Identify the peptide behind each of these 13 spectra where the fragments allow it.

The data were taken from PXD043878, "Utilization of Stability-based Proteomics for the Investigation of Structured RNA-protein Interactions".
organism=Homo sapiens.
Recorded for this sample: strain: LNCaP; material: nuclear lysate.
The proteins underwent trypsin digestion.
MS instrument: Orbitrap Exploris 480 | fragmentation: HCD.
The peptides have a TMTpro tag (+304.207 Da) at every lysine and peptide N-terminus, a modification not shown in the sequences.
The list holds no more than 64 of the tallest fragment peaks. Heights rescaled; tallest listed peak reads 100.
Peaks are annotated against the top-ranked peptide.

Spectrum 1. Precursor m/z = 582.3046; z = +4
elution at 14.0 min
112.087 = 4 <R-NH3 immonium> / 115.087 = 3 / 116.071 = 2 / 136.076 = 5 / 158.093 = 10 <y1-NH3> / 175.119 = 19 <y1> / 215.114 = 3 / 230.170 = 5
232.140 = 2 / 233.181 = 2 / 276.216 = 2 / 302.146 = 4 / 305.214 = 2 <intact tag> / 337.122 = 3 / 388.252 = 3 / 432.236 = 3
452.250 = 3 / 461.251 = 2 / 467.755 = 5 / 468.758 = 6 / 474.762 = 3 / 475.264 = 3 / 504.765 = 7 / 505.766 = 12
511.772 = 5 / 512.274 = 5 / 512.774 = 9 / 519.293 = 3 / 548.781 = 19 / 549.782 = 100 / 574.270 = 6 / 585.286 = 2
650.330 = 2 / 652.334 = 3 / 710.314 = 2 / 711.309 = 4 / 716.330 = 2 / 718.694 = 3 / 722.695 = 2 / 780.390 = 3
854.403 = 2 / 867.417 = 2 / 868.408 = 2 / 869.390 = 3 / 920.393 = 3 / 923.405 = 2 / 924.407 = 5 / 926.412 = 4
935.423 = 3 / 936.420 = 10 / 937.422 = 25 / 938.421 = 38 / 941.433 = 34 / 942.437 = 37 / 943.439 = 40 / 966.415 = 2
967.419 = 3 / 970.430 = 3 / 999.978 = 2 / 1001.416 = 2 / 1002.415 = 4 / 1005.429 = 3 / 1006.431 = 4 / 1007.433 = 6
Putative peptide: RPRDDEEEEQKMR [60%]

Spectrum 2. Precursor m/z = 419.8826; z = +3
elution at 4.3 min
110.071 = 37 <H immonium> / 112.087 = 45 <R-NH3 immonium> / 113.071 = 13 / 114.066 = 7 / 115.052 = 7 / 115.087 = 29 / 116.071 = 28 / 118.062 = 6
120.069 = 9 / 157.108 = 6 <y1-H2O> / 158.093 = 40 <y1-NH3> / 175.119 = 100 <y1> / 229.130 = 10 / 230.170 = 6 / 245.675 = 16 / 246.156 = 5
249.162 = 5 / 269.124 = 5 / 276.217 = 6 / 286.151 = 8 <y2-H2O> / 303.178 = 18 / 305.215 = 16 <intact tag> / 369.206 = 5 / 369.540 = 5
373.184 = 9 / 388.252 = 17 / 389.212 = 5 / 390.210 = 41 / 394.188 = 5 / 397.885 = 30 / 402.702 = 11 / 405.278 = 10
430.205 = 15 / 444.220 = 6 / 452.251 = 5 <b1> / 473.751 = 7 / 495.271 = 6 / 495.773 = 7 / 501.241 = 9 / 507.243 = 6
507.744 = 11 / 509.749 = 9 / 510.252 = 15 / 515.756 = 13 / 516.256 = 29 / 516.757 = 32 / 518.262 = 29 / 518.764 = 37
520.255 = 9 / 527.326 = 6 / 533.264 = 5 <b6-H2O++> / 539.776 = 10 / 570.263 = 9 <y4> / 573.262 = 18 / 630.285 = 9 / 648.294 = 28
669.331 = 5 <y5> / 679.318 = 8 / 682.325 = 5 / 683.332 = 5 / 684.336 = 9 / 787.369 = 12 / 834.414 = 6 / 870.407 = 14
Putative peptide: M(ox)HVEHER [95%]

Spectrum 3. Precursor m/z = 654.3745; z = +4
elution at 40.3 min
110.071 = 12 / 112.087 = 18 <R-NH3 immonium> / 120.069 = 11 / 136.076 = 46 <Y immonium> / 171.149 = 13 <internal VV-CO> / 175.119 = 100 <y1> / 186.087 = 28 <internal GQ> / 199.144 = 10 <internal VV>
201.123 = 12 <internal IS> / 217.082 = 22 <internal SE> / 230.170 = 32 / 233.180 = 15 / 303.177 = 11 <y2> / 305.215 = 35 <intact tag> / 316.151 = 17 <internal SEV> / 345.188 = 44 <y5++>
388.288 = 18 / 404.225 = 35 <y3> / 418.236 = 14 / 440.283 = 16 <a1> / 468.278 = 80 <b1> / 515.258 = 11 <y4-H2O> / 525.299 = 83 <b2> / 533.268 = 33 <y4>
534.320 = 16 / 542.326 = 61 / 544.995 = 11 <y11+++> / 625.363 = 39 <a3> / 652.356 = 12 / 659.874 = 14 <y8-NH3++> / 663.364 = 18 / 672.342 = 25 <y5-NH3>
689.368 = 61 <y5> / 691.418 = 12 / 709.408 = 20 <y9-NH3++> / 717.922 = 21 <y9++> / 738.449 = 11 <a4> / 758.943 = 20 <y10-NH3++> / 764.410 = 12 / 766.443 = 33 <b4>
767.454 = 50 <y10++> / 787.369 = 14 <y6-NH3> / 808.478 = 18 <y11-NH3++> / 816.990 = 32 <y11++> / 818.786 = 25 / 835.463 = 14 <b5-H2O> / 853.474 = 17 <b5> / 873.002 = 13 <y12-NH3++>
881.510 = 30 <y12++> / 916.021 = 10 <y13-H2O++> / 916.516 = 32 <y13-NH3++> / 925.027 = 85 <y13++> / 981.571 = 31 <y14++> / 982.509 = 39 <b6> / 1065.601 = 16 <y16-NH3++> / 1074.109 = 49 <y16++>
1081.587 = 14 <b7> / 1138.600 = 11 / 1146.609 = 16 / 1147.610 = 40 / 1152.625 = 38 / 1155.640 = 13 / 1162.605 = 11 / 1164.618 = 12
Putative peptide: YGQISEVVVVKDRETQR [99%]

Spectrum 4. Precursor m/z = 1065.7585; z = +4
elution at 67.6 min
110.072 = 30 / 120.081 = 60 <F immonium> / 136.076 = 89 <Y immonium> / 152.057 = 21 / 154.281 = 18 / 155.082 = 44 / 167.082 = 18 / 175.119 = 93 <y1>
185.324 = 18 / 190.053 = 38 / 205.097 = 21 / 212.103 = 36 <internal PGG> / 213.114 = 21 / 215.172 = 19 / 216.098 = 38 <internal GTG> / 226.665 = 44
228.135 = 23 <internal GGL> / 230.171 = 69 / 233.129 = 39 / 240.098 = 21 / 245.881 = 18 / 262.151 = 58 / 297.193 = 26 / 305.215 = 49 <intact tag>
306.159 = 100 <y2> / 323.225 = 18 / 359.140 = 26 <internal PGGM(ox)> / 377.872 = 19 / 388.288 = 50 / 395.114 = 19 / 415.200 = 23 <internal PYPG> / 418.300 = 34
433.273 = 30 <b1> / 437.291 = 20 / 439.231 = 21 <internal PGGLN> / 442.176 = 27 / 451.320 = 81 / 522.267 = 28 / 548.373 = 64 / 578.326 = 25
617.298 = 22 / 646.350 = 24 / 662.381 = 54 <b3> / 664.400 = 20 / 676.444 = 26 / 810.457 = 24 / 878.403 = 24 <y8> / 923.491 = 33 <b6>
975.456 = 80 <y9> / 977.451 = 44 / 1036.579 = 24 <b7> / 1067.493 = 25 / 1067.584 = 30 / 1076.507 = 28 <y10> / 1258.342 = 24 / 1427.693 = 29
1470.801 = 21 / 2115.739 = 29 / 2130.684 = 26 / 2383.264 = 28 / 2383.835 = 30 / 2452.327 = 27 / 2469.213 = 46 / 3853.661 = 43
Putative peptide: QTQFGGLNTPYPGGLNTPYPGGM(ox)TPGLM(ox)TPGTGELDMR [60%]

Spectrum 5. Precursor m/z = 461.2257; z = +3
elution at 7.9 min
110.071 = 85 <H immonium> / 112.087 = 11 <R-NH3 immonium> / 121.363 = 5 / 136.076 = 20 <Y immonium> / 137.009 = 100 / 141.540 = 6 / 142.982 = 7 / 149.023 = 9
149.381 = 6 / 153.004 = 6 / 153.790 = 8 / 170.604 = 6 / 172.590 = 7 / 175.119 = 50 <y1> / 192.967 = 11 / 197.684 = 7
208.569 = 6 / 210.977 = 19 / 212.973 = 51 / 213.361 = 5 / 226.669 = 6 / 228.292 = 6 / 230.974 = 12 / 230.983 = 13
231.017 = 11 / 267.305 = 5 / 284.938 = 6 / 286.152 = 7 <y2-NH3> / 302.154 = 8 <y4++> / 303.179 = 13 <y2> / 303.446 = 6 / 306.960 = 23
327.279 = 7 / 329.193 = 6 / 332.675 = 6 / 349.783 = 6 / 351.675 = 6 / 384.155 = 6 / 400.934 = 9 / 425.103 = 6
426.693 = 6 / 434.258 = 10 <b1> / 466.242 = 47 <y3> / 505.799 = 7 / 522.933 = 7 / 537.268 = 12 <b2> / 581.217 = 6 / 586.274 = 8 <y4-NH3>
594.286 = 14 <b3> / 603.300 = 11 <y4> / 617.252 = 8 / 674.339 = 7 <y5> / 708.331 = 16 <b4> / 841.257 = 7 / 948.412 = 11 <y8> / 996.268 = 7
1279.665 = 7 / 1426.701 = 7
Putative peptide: ECGNAHYQR [99%]

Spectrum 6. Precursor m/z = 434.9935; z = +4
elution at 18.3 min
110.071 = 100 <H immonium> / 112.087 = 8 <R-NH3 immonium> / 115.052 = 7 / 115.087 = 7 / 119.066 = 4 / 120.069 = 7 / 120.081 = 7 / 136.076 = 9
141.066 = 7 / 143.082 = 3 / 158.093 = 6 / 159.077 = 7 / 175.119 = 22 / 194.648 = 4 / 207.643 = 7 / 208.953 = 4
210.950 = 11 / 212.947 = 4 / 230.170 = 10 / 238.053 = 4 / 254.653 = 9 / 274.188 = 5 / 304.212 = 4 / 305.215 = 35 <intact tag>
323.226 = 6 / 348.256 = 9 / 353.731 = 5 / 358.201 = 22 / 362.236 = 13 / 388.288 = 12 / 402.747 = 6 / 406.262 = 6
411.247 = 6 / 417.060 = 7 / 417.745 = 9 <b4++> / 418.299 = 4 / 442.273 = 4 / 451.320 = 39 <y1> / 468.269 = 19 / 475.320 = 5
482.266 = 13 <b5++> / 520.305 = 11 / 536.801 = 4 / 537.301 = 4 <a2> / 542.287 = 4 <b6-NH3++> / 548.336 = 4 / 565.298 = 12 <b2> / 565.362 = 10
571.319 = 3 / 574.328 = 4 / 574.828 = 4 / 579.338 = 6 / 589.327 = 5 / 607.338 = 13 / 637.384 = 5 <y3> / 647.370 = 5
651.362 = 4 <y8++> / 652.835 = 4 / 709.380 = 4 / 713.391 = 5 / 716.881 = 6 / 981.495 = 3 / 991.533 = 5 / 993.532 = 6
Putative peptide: MELREHGEK [99%]

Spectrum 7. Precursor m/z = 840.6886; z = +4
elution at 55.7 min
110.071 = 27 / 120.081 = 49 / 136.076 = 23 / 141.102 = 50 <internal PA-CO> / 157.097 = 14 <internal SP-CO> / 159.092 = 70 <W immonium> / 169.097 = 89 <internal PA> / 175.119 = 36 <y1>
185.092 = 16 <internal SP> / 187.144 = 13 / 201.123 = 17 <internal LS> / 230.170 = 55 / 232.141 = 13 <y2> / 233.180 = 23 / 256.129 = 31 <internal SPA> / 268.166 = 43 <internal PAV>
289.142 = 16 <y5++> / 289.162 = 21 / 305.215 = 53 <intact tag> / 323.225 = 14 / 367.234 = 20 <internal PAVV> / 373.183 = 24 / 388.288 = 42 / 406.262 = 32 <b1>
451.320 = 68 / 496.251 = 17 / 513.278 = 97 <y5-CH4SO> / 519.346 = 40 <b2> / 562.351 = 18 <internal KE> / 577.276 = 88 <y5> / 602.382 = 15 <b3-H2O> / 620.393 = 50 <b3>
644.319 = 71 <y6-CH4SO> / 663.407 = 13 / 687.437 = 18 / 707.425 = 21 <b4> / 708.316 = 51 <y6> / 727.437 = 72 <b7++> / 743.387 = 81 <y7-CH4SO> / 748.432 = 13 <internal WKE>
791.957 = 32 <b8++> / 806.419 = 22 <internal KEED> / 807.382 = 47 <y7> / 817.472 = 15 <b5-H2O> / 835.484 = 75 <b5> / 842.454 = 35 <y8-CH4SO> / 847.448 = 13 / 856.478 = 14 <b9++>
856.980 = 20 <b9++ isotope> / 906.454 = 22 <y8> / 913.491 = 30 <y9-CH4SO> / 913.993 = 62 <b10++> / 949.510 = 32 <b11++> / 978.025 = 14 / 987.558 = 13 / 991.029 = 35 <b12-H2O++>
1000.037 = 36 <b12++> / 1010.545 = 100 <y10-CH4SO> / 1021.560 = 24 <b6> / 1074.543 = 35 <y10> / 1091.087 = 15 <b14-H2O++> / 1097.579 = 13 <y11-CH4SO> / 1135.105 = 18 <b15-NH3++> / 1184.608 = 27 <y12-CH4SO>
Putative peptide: TITSQWKEEDATLSSPAVVMPTM(ox)GR [99%]

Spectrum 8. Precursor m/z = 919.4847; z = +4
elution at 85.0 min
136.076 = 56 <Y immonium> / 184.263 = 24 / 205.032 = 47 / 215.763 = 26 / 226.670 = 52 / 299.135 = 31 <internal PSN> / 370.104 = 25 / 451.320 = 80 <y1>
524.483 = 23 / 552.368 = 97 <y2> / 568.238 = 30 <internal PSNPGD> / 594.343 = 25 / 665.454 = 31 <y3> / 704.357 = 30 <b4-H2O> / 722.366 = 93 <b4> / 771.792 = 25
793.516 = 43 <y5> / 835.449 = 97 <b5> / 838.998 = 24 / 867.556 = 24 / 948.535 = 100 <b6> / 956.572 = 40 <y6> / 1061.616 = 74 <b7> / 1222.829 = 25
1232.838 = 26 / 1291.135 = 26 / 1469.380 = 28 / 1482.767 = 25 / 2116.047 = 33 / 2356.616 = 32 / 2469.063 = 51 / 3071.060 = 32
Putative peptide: DSNTILLPSNPGDVTSMVAQAM(ox)GVYGALTK [45%] / DSNTILLPSNPGDVTSM(ox)VAQAMGVYGALTK [40%]

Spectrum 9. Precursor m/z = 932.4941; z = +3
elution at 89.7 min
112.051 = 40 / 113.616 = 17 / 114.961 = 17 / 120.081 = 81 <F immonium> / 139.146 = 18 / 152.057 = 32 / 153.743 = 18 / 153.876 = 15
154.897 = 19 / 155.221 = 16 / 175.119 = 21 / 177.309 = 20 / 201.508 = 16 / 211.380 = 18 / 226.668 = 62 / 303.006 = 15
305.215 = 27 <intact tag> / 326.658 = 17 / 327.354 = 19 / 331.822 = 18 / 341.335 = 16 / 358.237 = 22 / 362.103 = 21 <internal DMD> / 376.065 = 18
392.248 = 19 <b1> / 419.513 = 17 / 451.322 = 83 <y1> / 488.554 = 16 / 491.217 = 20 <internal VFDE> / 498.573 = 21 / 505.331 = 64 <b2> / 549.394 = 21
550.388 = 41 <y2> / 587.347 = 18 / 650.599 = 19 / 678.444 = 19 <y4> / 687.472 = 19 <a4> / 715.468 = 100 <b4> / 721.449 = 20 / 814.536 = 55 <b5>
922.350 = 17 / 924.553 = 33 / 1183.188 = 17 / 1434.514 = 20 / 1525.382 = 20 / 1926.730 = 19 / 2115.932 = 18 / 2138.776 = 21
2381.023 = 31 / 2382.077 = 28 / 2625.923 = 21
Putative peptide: SLPIVFDEFVDMDFGTGAVK [90%]

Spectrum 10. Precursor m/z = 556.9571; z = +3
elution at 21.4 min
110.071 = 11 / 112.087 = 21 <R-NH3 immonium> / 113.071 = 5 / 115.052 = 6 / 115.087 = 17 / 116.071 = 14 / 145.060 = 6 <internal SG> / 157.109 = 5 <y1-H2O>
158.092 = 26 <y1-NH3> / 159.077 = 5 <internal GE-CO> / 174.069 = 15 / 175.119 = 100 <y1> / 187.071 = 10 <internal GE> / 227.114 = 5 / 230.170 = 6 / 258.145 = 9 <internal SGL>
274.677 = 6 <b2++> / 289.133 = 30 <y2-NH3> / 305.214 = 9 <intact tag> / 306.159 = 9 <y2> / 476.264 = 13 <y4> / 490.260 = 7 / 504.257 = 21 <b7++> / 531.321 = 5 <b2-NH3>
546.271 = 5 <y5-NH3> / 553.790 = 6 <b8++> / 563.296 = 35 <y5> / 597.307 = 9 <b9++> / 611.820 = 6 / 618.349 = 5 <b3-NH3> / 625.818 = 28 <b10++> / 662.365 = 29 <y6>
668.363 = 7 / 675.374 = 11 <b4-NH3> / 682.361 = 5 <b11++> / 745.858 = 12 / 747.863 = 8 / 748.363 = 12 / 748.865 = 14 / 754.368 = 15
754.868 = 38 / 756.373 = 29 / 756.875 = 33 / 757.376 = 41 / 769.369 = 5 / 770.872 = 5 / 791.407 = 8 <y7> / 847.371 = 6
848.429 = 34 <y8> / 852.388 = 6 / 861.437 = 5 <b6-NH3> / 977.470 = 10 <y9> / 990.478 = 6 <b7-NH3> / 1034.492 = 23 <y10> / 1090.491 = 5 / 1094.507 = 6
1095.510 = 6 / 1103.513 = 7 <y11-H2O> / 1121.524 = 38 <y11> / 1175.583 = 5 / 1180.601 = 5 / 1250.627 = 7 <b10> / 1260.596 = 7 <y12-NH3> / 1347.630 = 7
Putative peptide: SRSGEGEVSGLMR [99%]

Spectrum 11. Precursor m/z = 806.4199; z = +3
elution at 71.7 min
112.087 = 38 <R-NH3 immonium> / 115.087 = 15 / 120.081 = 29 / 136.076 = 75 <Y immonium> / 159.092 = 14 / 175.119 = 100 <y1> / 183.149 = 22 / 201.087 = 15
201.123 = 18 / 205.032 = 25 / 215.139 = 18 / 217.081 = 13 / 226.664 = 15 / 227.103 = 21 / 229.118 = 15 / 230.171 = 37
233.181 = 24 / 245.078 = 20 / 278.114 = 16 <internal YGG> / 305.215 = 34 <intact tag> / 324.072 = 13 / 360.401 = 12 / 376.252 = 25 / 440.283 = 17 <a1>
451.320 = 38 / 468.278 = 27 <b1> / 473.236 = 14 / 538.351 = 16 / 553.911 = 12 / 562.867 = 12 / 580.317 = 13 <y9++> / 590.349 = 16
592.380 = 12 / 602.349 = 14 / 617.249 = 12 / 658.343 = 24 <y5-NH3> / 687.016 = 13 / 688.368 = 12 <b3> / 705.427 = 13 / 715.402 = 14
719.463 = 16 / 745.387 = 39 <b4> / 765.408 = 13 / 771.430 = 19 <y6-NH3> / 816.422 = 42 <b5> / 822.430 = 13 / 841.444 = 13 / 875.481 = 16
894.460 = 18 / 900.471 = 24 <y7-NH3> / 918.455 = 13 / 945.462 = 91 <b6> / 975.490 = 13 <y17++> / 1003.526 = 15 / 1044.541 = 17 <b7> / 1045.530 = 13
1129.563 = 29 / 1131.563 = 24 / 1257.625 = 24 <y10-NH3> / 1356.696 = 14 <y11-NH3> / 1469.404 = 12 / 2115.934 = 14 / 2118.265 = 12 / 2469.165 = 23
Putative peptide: YYGGAEVVDEIELLCQRR [90%]

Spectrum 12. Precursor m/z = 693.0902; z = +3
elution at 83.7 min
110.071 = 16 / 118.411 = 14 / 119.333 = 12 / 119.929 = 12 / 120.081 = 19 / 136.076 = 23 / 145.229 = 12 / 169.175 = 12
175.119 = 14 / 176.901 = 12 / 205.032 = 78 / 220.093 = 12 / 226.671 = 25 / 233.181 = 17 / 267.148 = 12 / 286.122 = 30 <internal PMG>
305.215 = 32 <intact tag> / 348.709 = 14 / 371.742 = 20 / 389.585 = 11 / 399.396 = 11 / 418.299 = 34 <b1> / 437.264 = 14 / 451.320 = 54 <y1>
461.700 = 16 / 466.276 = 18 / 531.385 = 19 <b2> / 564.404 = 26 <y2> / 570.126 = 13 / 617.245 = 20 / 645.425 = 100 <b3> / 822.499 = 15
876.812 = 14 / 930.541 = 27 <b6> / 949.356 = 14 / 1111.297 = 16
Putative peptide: IINPMGLLVEELK [99%]

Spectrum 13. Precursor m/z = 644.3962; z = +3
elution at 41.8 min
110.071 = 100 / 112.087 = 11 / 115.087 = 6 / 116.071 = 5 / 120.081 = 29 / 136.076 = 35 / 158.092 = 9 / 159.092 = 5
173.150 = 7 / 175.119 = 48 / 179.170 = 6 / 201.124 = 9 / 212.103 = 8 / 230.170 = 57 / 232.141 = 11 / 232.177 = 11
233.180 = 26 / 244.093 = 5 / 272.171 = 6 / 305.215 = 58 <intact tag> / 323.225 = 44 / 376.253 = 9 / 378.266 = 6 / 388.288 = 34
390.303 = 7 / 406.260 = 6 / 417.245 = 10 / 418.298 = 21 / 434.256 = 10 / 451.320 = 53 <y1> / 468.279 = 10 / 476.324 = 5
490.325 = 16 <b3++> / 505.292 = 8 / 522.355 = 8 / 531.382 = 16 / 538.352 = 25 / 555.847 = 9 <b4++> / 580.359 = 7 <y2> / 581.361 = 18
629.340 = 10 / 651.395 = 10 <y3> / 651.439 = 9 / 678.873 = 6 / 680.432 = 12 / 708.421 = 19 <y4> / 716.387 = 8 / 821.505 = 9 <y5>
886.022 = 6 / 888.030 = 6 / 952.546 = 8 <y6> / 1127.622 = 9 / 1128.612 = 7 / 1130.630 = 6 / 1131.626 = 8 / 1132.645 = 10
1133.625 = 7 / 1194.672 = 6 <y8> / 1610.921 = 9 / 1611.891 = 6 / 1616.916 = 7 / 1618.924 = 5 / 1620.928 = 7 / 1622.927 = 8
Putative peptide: KLEMLGAEK [90%]